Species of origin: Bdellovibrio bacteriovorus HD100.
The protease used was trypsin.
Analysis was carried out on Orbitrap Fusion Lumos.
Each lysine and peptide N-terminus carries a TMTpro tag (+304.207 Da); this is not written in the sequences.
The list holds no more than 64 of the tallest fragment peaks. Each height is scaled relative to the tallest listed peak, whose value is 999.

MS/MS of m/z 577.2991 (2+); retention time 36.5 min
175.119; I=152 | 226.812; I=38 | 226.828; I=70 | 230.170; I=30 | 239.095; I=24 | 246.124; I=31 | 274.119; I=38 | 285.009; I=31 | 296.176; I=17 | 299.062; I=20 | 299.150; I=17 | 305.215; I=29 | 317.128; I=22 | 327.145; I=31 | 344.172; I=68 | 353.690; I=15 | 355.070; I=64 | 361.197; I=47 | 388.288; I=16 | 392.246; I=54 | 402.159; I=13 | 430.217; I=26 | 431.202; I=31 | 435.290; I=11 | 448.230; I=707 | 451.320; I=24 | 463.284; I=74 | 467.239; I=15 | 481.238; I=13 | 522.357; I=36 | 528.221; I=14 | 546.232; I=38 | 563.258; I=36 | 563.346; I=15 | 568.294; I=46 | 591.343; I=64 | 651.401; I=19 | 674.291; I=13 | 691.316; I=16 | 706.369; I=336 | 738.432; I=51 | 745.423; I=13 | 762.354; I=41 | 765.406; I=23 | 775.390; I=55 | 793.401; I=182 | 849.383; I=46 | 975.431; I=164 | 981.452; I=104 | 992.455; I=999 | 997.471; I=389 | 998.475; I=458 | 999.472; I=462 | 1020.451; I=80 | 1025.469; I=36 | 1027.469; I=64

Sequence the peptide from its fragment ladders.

The precursor has m/z 577.2991 and charge 2+, which gives a neutral mass of 1152.584 Da.

y ladder, starting at 19.018 for water plus a proton, read from the C-terminus:
y1 175.119: +156.101 = R
y2 361.197: +186.078 = W
y3 448.230: +87.033 = S
y4 563.258: +115.028 = D
y5 691.316: +128.058 = Q
y6 762.354: +71.038 = A
Gap from the last y ion to MH+: 391.24 = S with the terminal +304.21

b series | from N-terminus | start H+ (1.007):
b1 392.246: +391.239 = S with the terminal +304.21
b2 463.284: +71.038 = A
b3 591.343: +128.059 = Q
b4 706.369: +115.026 = D
b5 793.401: +87.032 = S
Between the last b ion and the whole peptide (MH+ - H2O): 342.18 = a gap that could be R + W

The peptide matched here is SAQDSWR; its mass is calculated as 1152.585 Da.

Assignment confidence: confident
Assigned peaks:
175.119	y(1)
305.215	tag ion
344.172	y(2)-17
361.197	y(2)
392.246	b(1)
402.159	int(AQDS)
430.217	y(3)-18
431.202	y(3)-17
435.290	a(2)
448.230	y(3)
463.284	b(2)
546.232	y(4)-17
563.258	y(4)
563.346	a(3)
568.294	precursor-18^2
591.343	b(3)
674.291	y(5)-17
691.316	y(5)
706.369	b(4)
762.354	y(6)
765.406	a(5)
775.390	b(5)-18
793.401	b(5)